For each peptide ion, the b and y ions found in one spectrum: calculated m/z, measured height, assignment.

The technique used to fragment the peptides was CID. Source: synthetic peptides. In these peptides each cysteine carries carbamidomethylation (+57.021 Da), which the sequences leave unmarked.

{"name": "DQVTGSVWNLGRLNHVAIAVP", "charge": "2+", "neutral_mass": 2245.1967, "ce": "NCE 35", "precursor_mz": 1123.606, "mz_array": [343.161, 399.260, 470.297, 545.330, 588.262, 657.333, 687.331, 687.404, 706.425, 780.444, 820.468, 839.426, 873.410, 873.494, 888.961, 902.005, 924.479, 933.552, 952.529, 981.021, 1016.540, 1066.074, 1066.092, 1089.653, 1100.537, 1146.674, 1157.559, 1259.758, 1313.660, 1373.801, 1426.744, 1540.787, 1559.880, 1658.949, 1677.846, 1776.914, 1803.002, 1847.951, 1904.050, 1961.035], "intensity_array": [0.04, 0.03, 0.02, 0.04, 0.61, 0.04, 0.15, 0.15, 0.28, 0.05, 0.12, 3.34, 0.34, 0.34, 10.00, 0.16, 11.51, 0.06, 0.20, 19.21, 51.76, 100.00, 100.00, 0.22, 0.52, 0.37, 0.08, 0.37, 0.64, 0.75, 0.98, 1.15, 0.28, 0.09, 0.76, 1.00, 0.04, 0.12, 0.06, 0.07], "ion": ["b3", "y4", "y5", "y10²⁺", "b6", "b12²⁺", "b7", "y13²⁺", "y7", "y14²⁺", "y8", "b15²⁺", "b8", "y16²⁺", "b16²⁺", "y17²⁺", "b17²⁺", "y9", "y18²⁺", "b18²⁺", "b19²⁺", "b20²⁺", "y20²⁺", "y10", "b10", "y11", "b11", "y12", "b12", "y13", "b13", "b14", "y14", "y15", "b15", "b16", "y17", "b17", "y18", "b18"]}

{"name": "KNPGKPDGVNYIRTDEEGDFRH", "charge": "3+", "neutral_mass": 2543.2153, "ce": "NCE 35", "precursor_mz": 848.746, "mz_array": [243.145, 263.161, 312.178, 316.151, 340.198, 369.201, 397.219, 445.194, 447.246, 459.246, 504.267, 525.314, 574.273, 622.367, 631.281, 631.295, 642.341, 687.823, 720.391, 737.394, 760.337, 769.355, 770.915, 794.416, 828.429, 889.380, 892.950, 893.484, 904.422, 957.471, 961.935, 985.982, 1004.407, 1007.527, 1010.461, 1043.495, 1074.509, 1103.020, 1105.454, 1117.030, 1151.546, 1170.590, 1195.080, 1208.568, 1261.556, 1283.674, 1439.775, 1540.823, 1807.836], "intensity_array": [1.46, 0.10, 0.54, 0.19, 1.08, 1.01, 3.13, 2.07, 0.17, 37.33, 1.03, 5.48, 1.28, 0.80, 4.54, 4.54, 2.75, 2.27, 3.56, 9.50, 14.86, 2.55, 6.79, 3.07, 15.97, 19.01, 4.72, 4.72, 45.17, 4.43, 2.05, 2.04, 3.13, 2.51, 79.44, 76.56, 7.35, 6.95, 1.42, 3.76, 100.00, 1.83, 13.27, 6.81, 0.32, 0.91, 0.66, 4.73, 0.53], "ion": ["b2", "b5²⁺", "y2", "y5²⁺", "b3", "b7²⁺", "b4", "y7²⁺", "b9²⁺", "y3", "b10²⁺", "b5", "y4", "b6", "y10²⁺", "y5", "b12²⁺", "y11²⁺", "b13²⁺", "b7", "y6", "y12²⁺", "b14²⁺", "b8", "b15²⁺", "y7", "b16²⁺", "b9", "y15²⁺", "b17²⁺", "y16²⁺", "b18²⁺", "y8", "b10", "y17²⁺", "b19²⁺", "y18²⁺", "y19²⁺", "y9", "b20²⁺", "y20²⁺", "b11", "b21²⁺", "y21²⁺", "y10", "b12", "b13", "b14", "y15"]}

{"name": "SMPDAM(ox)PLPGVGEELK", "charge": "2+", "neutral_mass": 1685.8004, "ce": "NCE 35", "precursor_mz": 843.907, "mz_array": [260.197, 316.133, 389.239, 431.159, 471.269, 502.197, 518.282, 519.795, 575.304, 593.313, 628.831, 649.232, 674.372, 686.345, 731.393, 734.871, 746.285, 800.391, 828.446, 859.369, 941.530, 956.422, 1013.443, 1038.583, 1112.511, 1169.533, 1185.618, 1256.656, 1298.576, 1371.682, 1427.618, 1468.735, 1540.702], "intensity_array": [0.21, 0.13, 0.32, 3.96, 0.07, 1.19, 0.26, 0.19, 4.09, 0.42, 0.88, 5.51, 0.79, 0.15, 0.50, 100.00, 0.59, 1.01, 14.90, 2.45, 0.48, 0.30, 0.24, 26.64, 2.82, 0.27, 4.56, 1.46, 0.38, 0.54, 0.53, 1.60, 1.05], "ion": ["y2", "b3", "y3", "b4", "y9²⁺", "b5", "y4", "y10²⁺", "y5", "y11²⁺", "y12²⁺", "b6", "y6", "y13²⁺", "y7", "y14²⁺", "b7", "y15²⁺", "y8", "b8", "y9", "b9", "b10", "y10", "b11", "b12", "y11", "y12", "b13", "y13", "b14", "y14", "b15"]}

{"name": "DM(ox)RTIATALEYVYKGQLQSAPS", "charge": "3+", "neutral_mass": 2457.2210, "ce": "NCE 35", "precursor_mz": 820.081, "mz_array": [263.070, 274.140, 317.155, 361.172, 403.197, 419.171, 458.248, 489.230, 495.258, 520.218, 559.779, 589.314, 602.314, 633.302, 641.311, 670.846, 690.845, 704.340, 730.373, 735.367, 772.377, 787.394, 791.909, 805.387, 827.428, 836.424, 864.935, 876.424, 913.470, 915.489, 928.964, 970.012, 985.506, 989.508, 1020.536, 1049.536, 1078.553, 1093.052, 1098.587, 1118.551, 1128.570, 1177.621, 1281.614, 1340.684, 1380.683, 1469.727, 1543.746, 1671.841], "intensity_array": [0.02, 0.39, 0.48, 0.70, 0.12, 0.33, 0.41, 1.02, 0.85, 0.29, 0.64, 0.40, 3.41, 0.77, 1.48, 0.65, 1.99, 1.58, 1.96, 0.95, 2.33, 3.72, 19.32, 2.71, 0.47, 2.80, 1.37, 1.38, 0.92, 0.87, 6.53, 0.73, 7.04, 0.84, 2.00, 10.87, 1.42, 5.53, 1.23, 0.99, 100.00, 0.59, 0.80, 0.18, 0.88, 0.05, 0.37, 0.03], "ion": ["b2", "y3", "b5²⁺", "y4", "b7²⁺", "b3", "y9²⁺", "y5", "b9²⁺", "b4", "b10²⁺", "y11²⁺", "y6", "b5", "b11²⁺", "y12²⁺", "b12²⁺", "b6", "y7", "y13²⁺", "b13²⁺", "y8", "y14²⁺", "b7", "y15²⁺", "b14²⁺", "b15²⁺", "b8", "y17²⁺", "y9", "b16²⁺", "y18²⁺", "b17²⁺", "b9", "y19²⁺", "b18²⁺", "y10", "b19²⁺", "y20²⁺", "b10", "b20²⁺", "y11", "b11", "y12", "b12", "y13", "b13", "b14"]}

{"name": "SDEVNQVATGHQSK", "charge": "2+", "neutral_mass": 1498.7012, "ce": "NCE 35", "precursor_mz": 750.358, "mz_array": [234.145, 332.109, 362.203, 364.688, 414.222, 431.177, 478.251, 499.262, 535.273, 545.220, 556.284, 569.760, 584.807, 649.328, 657.331, 673.279, 677.305, 706.842, 728.369, 772.347, 827.437, 843.384, 944.432, 955.496, 1001.453, 1069.538, 1138.512, 1168.607, 1266.571, 1297.650, 1353.603], "intensity_array": [3.25, 14.23, 6.40, 0.10, 0.69, 9.11, 0.85, 9.53, 10.66, 4.38, 30.22, 0.58, 14.16, 38.53, 49.85, 11.60, 1.53, 2.57, 100.00, 11.48, 45.48, 7.47, 5.33, 17.05, 2.07, 47.14, 13.55, 4.13, 13.94, 0.69, 5.54], "ion": ["y2", "b3", "y3", "y7²⁺", "y8²⁺", "b4", "y9²⁺", "y4", "y10²⁺", "b5", "y5", "b11²⁺", "y11²⁺", "y12²⁺", "y6", "b6", "b13²⁺", "y13²⁺", "y7", "b7", "y8", "b8", "b9", "y9", "b10", "y10", "b11", "y11", "b12", "y12", "b13"]}

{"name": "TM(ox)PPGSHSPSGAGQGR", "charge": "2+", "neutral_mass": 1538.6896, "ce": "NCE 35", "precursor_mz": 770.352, "mz_array": [232.140, 249.090, 346.143, 360.199, 417.220, 443.196, 477.231, 488.258, 500.217, 545.279, 549.258, 562.245, 587.249, 597.784, 632.311, 646.311, 683.296, 724.308, 729.364, 811.340, 816.396, 953.455, 995.425, 1040.487, 1097.508, 1123.484, 1180.505, 1194.561, 1291.614, 1308.564, 1365.585], "intensity_array": [0.22, 0.45, 0.13, 0.13, 1.12, 0.14, 0.07, 0.23, 0.12, 0.81, 0.34, 0.07, 0.45, 1.69, 0.44, 100.00, 0.28, 1.34, 8.08, 2.44, 3.32, 2.22, 0.40, 0.43, 0.77, 0.58, 0.17, 1.57, 6.43, 0.32, 0.11], "ion": ["y2", "b2", "b3", "y3", "y4", "b4", "y10²⁺", "y5", "b5", "y6", "y12²⁺", "b12²⁺", "b6", "y13²⁺", "y7", "y14²⁺", "b15²⁺", "b7", "y8", "b8", "y9", "y10", "b10", "y11", "y12", "b12", "b13", "y13", "y14", "b14", "b15"]}

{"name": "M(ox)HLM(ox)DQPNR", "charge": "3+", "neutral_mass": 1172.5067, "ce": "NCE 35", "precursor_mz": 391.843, "mz_array": [143.054, 145.085, 175.119, 193.611, 257.640, 273.114, 285.102, 289.162, 315.154, 330.628, 386.215, 394.657, 398.186, 443.183, 445.213, 513.743, 514.273, 545.221, 629.300, 660.248, 788.307], "intensity_array": [0.20, 0.04, 4.21, 19.27, 1.12, 23.84, 3.58, 4.11, 4.89, 12.98, 100.00, 0.08, 4.40, 0.82, 1.00, 0.75, 2.06, 21.86, 3.58, 4.35, 6.82], "ion": ["b2²⁺", "y2²⁺", "y1", "y3²⁺", "y4²⁺", "b4²⁺", "b2", "y2", "y5²⁺", "b5²⁺", "y3", "b6²⁺", "b3", "b7²⁺", "y7²⁺", "y8²⁺", "y4", "b4", "y5", "b5", "b6"]}

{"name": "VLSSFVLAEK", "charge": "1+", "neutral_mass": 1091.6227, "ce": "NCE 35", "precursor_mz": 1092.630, "mz_array": [347.193, 387.224, 460.277, 534.292, 559.345, 633.361, 706.413, 746.445, 793.445, 817.482, 880.477, 946.524, 993.562], "intensity_array": [21.64, 4.01, 100.00, 35.40, 74.17, 64.26, 24.73, 56.93, 46.17, 59.67, 66.89, 43.51, 2.82], "ion": ["y3", "b4", "y4", "b5", "y5", "b6", "y6", "b7", "y7", "b8", "y8", "b9", "y9"]}

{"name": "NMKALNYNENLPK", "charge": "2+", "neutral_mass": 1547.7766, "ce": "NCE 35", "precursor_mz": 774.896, "mz_array": [244.166, 246.091, 357.250, 374.186, 418.210, 439.224, 445.223, 471.293, 475.232, 496.246, 552.788, 558.307, 588.306, 596.774, 600.335, 652.354, 672.350, 701.843, 714.378, 717.874, 835.413, 877.441, 949.456, 991.484, 1078.499, 1104.568, 1175.605, 1192.542, 1303.700, 1305.626, 1402.678, 1434.741], "intensity_array": [24.40, 3.29, 8.41, 9.94, 0.33, 0.37, 31.42, 18.47, 1.08, 0.50, 6.02, 27.76, 12.05, 1.03, 7.39, 92.38, 10.88, 11.30, 25.12, 21.44, 7.28, 35.11, 2.69, 75.29, 9.97, 78.61, 100.00, 7.07, 10.36, 45.97, 0.24, 0.18], "ion": ["y2", "b2", "y3", "b3", "b7²⁺", "y7²⁺", "b4", "y4", "b8²⁺", "y8²⁺", "y9²⁺", "b5", "y10²⁺", "b10²⁺", "y5", "y11²⁺", "b6", "b12²⁺", "y6", "y12²⁺", "b7", "y7", "b8", "y8", "b9", "y9", "y10", "b10", "y11", "b11", "b12", "y12"]}